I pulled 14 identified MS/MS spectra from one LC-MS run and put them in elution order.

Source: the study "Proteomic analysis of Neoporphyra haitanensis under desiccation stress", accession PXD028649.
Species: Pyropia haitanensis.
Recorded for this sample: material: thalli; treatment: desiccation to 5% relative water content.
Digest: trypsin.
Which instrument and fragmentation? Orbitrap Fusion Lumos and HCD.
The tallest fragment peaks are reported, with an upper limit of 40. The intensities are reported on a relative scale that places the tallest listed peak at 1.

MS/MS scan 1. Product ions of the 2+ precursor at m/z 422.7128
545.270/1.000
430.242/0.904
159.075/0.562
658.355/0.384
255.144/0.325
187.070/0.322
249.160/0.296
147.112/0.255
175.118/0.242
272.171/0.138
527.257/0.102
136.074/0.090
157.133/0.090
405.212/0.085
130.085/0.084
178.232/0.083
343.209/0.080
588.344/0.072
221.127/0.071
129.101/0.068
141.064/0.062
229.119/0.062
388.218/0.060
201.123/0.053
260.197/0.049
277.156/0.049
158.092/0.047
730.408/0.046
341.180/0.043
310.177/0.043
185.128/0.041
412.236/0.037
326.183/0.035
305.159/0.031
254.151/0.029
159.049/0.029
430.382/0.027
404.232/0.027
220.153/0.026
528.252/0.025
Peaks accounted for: y(1) +R = 175.118 | y(2) +P = 272.171 | y(3) +A = 343.209 | y(4) +S = 430.242 | y(5) +D = 545.270 | y(6) +L = 658.355 | b(2) +DA = 187.070 | y(1)-NH3 = 158.092 | y(2)-NH3 = 255.144 | y(3)-NH3 = 326.183 | y(4)-H2O = 412.236 | y(5)-H2O = 527.257 | y(5)-NH3 = 528.252 | a(2) = 159.075 | AL-CO internal = 157.133 | AL internal = 185.128 | LD-CO internal = 201.123 | LD internal = 229.119
Candidates:
* DALDSAPR | almost certain, 99%
Theoretical neutral mass: 843.4086 Da; Error: +2.8 ppm; Share of listed intensity explained: 73%; Bonds covered: 6 of 7; Source protein: Uncharacterized protein (I4F81_000068, A0ACC3BIW6); Order not fixed by the main ion series: D1-A2

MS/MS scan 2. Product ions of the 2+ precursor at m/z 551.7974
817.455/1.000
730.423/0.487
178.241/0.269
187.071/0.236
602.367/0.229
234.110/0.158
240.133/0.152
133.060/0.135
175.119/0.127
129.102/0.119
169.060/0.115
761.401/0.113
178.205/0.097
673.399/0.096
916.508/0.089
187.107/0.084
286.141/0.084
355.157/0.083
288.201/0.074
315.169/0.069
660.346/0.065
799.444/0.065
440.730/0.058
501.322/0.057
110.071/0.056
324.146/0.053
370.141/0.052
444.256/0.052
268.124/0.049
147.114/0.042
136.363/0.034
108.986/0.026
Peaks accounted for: y(1) +R = 175.119 | y(2) +L = 288.201 | y(4) +NV = 501.322 | y(5) +T = 602.367 | y(6) +A = 673.399 | y(7) +G = 730.423 | y(8) +S = 817.455 | y(9) +V = 916.508 | b(2) +EG = 187.071 | b(3) +V = 286.141 | y(8)-H2O = 799.444 | b(2)-H2O = 169.060 | b(4)-H2O = 355.157 | VS internal = 187.107 | TNV internal = 315.169
Candidates:
* EGVSGATNVLR | almost certain, 99%
Theoretical neutral mass: 1101.5778 Da; Error: +2.2 ppm; Share of listed intensity explained: 65%; Bonds covered: 8 of 10; Source protein: Uncharacterized protein (I4F81_012097, A0ACC3CHH7); Order not fixed by the main ion series: E1-G2, N8-V9

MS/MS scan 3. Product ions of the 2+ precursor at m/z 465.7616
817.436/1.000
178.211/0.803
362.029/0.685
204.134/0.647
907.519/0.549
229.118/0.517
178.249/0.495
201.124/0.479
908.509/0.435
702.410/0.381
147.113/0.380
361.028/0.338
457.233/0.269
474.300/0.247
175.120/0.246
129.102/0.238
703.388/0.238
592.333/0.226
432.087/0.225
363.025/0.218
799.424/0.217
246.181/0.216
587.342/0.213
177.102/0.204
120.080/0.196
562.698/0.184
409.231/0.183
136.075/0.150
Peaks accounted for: y(1) +K = 147.113 | y(2) +V = 246.181 | y(4) +DL = 474.300 | y(6) +EV = 702.410 | y(7) +D = 817.436 | b(2) +LD = 229.118 | b(4) +EV = 457.233 | y(1)-H2O = 129.102 | y(7)-H2O = 799.424 | a(2) = 201.124
Candidates:
* LDEVDLVK | almost certain, 98%
Theoretical neutral mass: 929.5070 Da; Error: +1.8 ppm; Share of listed intensity explained: 39%; Bonds covered: 5 of 7; Source protein: Uncharacterized protein (I4F81_004439, A0ACC3BVV1); Order not fixed by the main ion series: E3-V4, D5-L6

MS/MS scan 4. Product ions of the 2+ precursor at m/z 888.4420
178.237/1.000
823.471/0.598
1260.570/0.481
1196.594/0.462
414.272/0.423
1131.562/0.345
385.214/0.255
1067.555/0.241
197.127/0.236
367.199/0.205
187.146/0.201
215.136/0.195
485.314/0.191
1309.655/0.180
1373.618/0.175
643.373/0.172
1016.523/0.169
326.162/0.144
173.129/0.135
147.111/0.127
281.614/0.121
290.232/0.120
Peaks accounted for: y(1) +K = 147.111 | y(4) +GPL = 414.272 | y(5) +A = 485.314 | y(7) +GT = 643.373 | y(10) +EPM[Oxidation] = 1016.523 | y(12) +ED = 1260.570 | b(2) +IT = 215.136 | y(13)-CH4SO = 1309.655 | b(2)-H2O = 197.127 | b(4)-H2O = 385.214 | a(2) = 187.146
Candidates:
* ITTSLEDEPM[Oxidation]GTAGPLK | highly likely, 90%
Theoretical neutral mass: 1774.8659 Da; Error: +2.0 ppm; Share of listed intensity explained: 43%; Bonds covered: 7 of 16; Source protein: Uncharacterized protein (I4F81_007664, A0ACC3C486); Order not fixed by the main ion series: I1-T2, T3-L5, E6-D7, E8-M10, G11-T12, G14-L16

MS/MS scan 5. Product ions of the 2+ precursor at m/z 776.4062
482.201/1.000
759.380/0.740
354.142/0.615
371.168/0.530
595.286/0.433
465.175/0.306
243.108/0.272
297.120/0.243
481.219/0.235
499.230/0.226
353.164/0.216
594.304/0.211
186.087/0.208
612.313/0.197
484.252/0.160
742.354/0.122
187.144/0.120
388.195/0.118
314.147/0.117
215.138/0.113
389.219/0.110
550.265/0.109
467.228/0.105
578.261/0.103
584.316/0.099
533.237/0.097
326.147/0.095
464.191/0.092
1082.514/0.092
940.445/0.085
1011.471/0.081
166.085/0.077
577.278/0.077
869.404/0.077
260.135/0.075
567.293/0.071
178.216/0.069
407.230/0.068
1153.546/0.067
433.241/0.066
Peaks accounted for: y(5) = 433.241 | y(9) = 869.404 | y(10) +A = 940.445 | y(11) +A = 1011.471 | y(12) +A = 1082.514 | y(13) +A = 1153.546 | y(13)^2+ = 577.278 | b(2) +TL = 215.138 | y(12)-NH3^2+ = 533.237 | a(2) = 187.144
Candidates:
* TLIAAAAASDAYGAGTK | highly likely, 90%
Theoretical neutral mass: 1550.7940 Da; Error: +2.5 ppm; Share of listed intensity explained: 11%; Bonds covered: 7 of 16; Source protein: Uncharacterized protein (I4F81_001984, A0ACC3BN86); Order not fixed by the main ion series: T1-L2, I3-A4, S9-Y12, G13-K17

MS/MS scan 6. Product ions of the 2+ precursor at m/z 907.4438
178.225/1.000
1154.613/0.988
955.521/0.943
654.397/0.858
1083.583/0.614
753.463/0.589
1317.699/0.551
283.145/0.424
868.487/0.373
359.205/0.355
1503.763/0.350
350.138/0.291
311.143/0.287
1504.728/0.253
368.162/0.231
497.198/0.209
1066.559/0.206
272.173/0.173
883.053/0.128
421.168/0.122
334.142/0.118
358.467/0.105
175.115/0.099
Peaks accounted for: y(2) +PR = 272.173 | y(3) +S = 359.205 | y(6) +PVV = 654.397 | y(7) +V = 753.463 | y(8) +D = 868.487 | y(9) +S = 955.521 | y(10) +Q = 1083.583 | y(11) +A = 1154.613 | y(12) +Y = 1317.699 | y(14) +GE = 1503.763 | b(2) +YF = 311.143 | b(3) +G = 368.162 | b(4) +E = 497.198 | y(10)-NH3 = 1066.559 | a(2) = 283.145 | FGE internal = 334.142 | GEY internal = 350.138
Candidates:
* YFGEYAQSDVPVVSPR | almost certain, 99%
Theoretical neutral mass: 1812.8683 Da; Error: +2.6 ppm; Share of listed intensity explained: 82%; Bonds covered: 11 of 15; Source protein: Uncharacterized protein (I4F81_005763, A0ACC3C083); Order not fixed by the main ion series: Y1-F2, P11-V13, P15-R16

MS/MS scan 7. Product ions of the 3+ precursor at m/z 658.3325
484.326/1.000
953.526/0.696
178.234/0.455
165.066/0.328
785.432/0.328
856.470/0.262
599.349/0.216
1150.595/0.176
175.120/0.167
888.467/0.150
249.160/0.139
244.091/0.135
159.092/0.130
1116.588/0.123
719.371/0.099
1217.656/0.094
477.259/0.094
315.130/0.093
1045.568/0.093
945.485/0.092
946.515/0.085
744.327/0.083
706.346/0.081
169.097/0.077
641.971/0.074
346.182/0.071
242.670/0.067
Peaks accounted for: y(1) +R = 175.120 | y(4) +PVL = 484.326 | y(4)^2+ = 242.670 | y(5) +D = 599.349 | y(6) +W = 785.432 | y(7) +A = 856.470 | y(8) +P = 953.526 | b(6) = 706.346 | b(3)-H2O = 346.182 | a(2) = 249.160 | PA internal = 169.097 | NEA internal = 315.130 | Imm-W = 159.092
Candidates:
* IYSVNEANEPAWDPVLR | highly likely, 90%
Theoretical neutral mass: 1971.9690 Da; Error: +3.4 ppm; Share of listed intensity explained: 62%; Bonds covered: 7 of 16; Order not fixed by the main ion series: I1-E6, A7-E9, P14-L16

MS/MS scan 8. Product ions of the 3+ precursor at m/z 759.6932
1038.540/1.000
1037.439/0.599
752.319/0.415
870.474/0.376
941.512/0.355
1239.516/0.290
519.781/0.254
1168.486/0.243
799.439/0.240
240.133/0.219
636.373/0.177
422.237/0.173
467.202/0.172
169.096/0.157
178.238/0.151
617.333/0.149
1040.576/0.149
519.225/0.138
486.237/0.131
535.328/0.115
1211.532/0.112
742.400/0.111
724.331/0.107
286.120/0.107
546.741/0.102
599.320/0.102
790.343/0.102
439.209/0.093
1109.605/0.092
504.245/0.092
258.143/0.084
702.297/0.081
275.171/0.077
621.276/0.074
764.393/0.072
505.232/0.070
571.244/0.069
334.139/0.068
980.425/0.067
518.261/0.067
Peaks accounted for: y(2) +QK = 275.171 | y(3) +F = 422.237 | y(4) +L = 535.328 | y(5) +T = 636.373 | y(6) +Y = 799.439 | y(7) +A = 870.474 | y(8) +A = 941.512 | y(9)^2+ +P = 519.781 | y(10) +A = 1109.605 | b(5) = 467.202 | b(7) +PG = 621.276 | b(8) +M = 752.319 | b(10) +PM = 980.425 | b(11) +G = 1037.439 | b(11)^2+ = 519.225 | b(12) +M = 1168.486 | b(13) +A = 1239.516 | y(2)-NH3 = 258.143 | a(5) = 439.209 | APA internal = 240.133 | PAAYT internal = 504.245 | PGMPMG internal = 571.244 | PAAYTL internal = 617.333
Candidates:
* ANSGHPGMPMGMAPAAYTLFQK | almost certain, 99%
Theoretical neutral mass: 2276.0541 Da; Error: +1.6 ppm; Share of listed intensity explained: 63%; Bonds covered: 14 of 21; Source protein: Uncharacterized protein (I4F81_011448, A0ACC3CFC2); Order not fixed by the main ion series: A1-H5, P6-G7, P9-M10, Q21-K22

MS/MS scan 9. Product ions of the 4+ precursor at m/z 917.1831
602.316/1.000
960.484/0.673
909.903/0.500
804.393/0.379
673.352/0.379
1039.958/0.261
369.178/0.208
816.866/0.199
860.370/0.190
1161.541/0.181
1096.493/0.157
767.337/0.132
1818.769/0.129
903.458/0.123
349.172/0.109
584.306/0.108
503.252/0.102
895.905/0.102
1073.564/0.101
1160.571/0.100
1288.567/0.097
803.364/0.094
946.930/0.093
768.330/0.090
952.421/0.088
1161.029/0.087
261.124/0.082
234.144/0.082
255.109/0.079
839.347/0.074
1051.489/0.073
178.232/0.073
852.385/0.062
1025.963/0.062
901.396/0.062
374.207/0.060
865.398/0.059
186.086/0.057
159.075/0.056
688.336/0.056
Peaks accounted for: y(6) = 602.316 | y(7) +A = 673.352 | y(8) +M = 804.393 | y(9) +V = 903.458 | y(10) +G = 960.484 | y(11) +I = 1073.564 | y(33)^3+ = 1160.571 | b(8) = 839.347 | b(9) +I = 952.421 | b(10) +V = 1051.489 | b(16)^2+ = 860.370 | b(17) +V = 1818.769 | b(17)^2+ = 909.903 | b(19)^2+ +PY = 1039.958 | b(20)^2+ +L = 1096.493 | b(21)^2+ +E = 1161.029 | y(6)-H2O = 584.306 | b(17)-NH3^2+ = 901.396 | b(24)-NH3^2+ = 1288.567 | a(2) = 159.075 | GQ internal = 186.086 | PY internal = 261.124 | PYL internal = 374.207 | PYLE internal = 503.252 | PYLEGQ internal = 688.336
Candidates:
* DAPGETMHIVMNHDGNVPYLEGQSIGVMAP[Oxidation]GVDAK | highly likely, 90%
Theoretical neutral mass: 3664.6960 Da; Error: +2.0 ppm; Share of listed intensity explained: 75%; Bonds covered: 15 of 34; Source protein: Uncharacterized protein (I4F81_010213, A0ACC3CD10); Order not fixed by the main ion series: D1-A2, P3-H8, M11-N16, P18-Y19, G22-S24, P30-K35

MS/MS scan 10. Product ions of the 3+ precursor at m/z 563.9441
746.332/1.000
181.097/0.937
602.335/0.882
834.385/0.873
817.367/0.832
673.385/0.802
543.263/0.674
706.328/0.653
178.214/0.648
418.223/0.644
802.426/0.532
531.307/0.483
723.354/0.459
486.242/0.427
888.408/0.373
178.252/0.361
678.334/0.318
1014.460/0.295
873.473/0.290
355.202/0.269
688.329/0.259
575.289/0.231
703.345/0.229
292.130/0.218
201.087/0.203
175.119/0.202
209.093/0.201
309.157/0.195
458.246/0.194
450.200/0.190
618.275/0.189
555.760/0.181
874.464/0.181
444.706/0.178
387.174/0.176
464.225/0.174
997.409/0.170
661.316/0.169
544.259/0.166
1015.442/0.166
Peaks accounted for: y(1) +R = 175.119 | y(3) +GW = 418.223 | y(4) +L = 531.307 | y(5) +A = 602.335 | y(6) +A = 673.385 | y(7) +E = 802.426 | y(8) +A = 873.473 | y(14)^2+ = 703.345 | b(5) = 618.275 | b(7) +AG = 746.332 | b(8) +A = 817.367 | b(9) +A = 888.408 | b(9)^2+ = 444.706 | AE internal = 201.087
Candidates:
* HFFADAGAAEAALGWR | almost certain, 99%
Theoretical neutral mass: 1688.8059 Da; Error: +2.7 ppm; Share of listed intensity explained: 44%; Bonds covered: 10 of 15; Source protein: Uncharacterized protein (I4F81_000831, A0ACC3BJT6); Order not fixed by the main ion series: H1-F2, F3-D5, A6-G7, G14-W15

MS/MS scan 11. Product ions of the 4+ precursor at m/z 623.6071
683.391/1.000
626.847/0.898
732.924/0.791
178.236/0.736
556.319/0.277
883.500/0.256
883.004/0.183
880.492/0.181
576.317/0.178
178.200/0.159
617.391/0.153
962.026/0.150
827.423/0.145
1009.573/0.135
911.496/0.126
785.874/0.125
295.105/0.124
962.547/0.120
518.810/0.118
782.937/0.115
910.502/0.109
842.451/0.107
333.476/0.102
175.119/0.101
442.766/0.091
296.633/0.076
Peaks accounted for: y(1) +R = 175.119 | y(5) = 556.319 | y(8) +PVQ = 880.492 | y(9)^2+ +R = 518.810 | y(10)^2+ +D = 576.317 | y(11)^2+ +T = 626.847 | y(12)^2+ +L = 683.391 | y(13)^2+ +V = 732.924 | y(17)^2+ = 883.004 | y(19)^2+ +SA = 962.026 | b(11)-H2O = 910.502 | b(12)-H2O = 1009.573 | y(17)^2+ iso1 = 883.500
Candidates:
* VGVSLLSAGGSVVLTDRPVQPLNGR | highly likely, 90%
Theoretical neutral mass: 2490.3918 Da; Error: +3.0 ppm; Share of listed intensity explained: 67%; Bonds covered: 10 of 24; Source protein: Carbonic anhydrase (A0A075WUA8); Order not fixed by the main ion series: V1-L6, S7-A8, G9-V12, P18-Q20, P21-G24

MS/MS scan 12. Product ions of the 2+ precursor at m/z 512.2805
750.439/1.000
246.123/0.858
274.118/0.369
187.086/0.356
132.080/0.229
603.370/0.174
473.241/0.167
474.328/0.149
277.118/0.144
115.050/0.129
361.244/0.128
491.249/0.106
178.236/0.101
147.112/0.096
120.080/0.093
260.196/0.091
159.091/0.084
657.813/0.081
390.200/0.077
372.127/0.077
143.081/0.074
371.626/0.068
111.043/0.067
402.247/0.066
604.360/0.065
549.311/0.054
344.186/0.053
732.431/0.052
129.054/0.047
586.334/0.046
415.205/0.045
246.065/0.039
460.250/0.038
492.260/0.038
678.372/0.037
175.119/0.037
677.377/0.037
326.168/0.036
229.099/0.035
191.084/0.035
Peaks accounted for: y(1) +K = 147.112 | y(2) +L = 260.196 | y(3) +T = 361.244 | y(4) +L = 474.328 | y(5) +E = 603.370 | y(6) +F = 750.439 | b(2) +SW = 274.118 | y(6)-H2O = 732.431 | y(7)-NH3^2+ = 460.250 | a(2) = 246.123 | FE internal = 277.118 | FEL internal = 390.200 | FELT internal = 491.249 | Imm-F = 120.080 | Imm-W = 159.091
Candidates:
* SWFELTLK | almost certain, 99%
Theoretical neutral mass: 1022.5437 Da; Error: +2.7 ppm; Share of listed intensity explained: 63%; Bonds covered: 6 of 7; Source protein: Uncharacterized protein (I4F81_002967, A0ACC3BR16); Order not fixed by the main ion series: S1-W2

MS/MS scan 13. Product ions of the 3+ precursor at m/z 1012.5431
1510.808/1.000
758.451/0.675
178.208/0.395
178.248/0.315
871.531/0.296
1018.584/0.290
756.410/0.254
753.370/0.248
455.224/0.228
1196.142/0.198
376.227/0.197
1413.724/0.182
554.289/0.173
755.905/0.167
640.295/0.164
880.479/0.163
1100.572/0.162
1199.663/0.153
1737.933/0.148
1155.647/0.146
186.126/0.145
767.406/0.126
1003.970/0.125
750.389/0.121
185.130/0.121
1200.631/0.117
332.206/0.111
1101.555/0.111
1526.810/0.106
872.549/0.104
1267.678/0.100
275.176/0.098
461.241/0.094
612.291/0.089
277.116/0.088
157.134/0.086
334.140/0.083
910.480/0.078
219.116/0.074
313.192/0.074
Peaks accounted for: y(3) +GAK = 275.176 | y(4) +T = 376.227 | y(8) = 758.451 | y(9) +L = 871.531 | y(10) +F = 1018.584 | y(11) +H = 1155.647 | y(13) +EE = 1413.724 | y(14) +P = 1510.808 | y(14)^2+ = 755.905 | y(16) +NI = 1737.933 | b(2) +IA = 185.130 | b(3) +F = 332.206 | b(4) +E = 461.241 | b(10) = 1100.572 | b(11) +V = 1199.663 | y(12)-NH3 = 1267.678 | y(17)-NH3^2+ = 910.480 | a(2) = 157.134 | GK internal = 186.126 | AF internal = 219.116 | FEG internal = 334.140 | PIEDV internal = 554.289 | y(14)^2+ iso1 = 756.410
Candidates:
* IAFEGKPIEDVVNIPEEHFLPSVVTGAK | highly likely, 90%
Theoretical neutral mass: 3034.6015 Da; Error: +2.0 ppm; Share of listed intensity explained: 64%; Bonds covered: 14 of 27; Source protein: Glycerol-3-phosphate dehydrogenase [NAD(+)] (T1UMM2); Order not fixed by the main ion series: I1-A2, G5-D10, N13-I14, P21-V24, G26-K28

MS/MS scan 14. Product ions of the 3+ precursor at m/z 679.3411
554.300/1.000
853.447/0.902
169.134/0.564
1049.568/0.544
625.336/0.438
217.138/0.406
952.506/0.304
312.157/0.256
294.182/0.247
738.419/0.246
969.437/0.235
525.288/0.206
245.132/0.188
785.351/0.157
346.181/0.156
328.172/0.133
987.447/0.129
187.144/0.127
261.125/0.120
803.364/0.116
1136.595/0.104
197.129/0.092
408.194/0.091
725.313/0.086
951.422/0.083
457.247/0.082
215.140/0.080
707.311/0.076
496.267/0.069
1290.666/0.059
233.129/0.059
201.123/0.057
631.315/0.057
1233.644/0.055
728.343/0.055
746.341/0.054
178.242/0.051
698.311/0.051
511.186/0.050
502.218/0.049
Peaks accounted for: y(2) +FK = 294.182 | y(3) +Y = 457.247 | y(4) +P = 554.300 | y(5) +A = 625.336 | y(6) +I = 738.419 | y(7) +D = 853.447 | y(8) +V = 952.506 | y(9) +P = 1049.568 | y(9)^2+ = 525.288 | y(10) +S = 1136.595 | y(11) +P = 1233.644 | y(12) +G = 1290.666 | b(2) +LM = 245.132 | b(3) +T = 346.181 | b(6) +LGD = 631.315 | b(7) +D = 746.341 | b(8) +G = 803.364 | b(10) +PS = 987.447 | b(3)-H2O = 328.172 | b(8)-H2O = 785.351 | b(10)-H2O = 969.437 | a(2) = 217.138 | PV-CO internal = 169.134 | TL-CO internal = 187.144 | PV internal = 197.129 | TL internal = 215.140 | PY-CO internal = 233.129 | PY internal = 261.125 | PVD internal = 312.157 | PYF internal = 408.194
Candidates:
* LMTLGDDGPSPVDIAPYFK | almost certain, 99%
Theoretical neutral mass: 2034.9972 Da; Error: +2.1 ppm; Share of listed intensity explained: 92%; Bonds covered: 14 of 18; Source protein: PrxR (A0A0A7U1B7); Order not fixed by the main ion series: L1-M2, L4-D6, F18-K19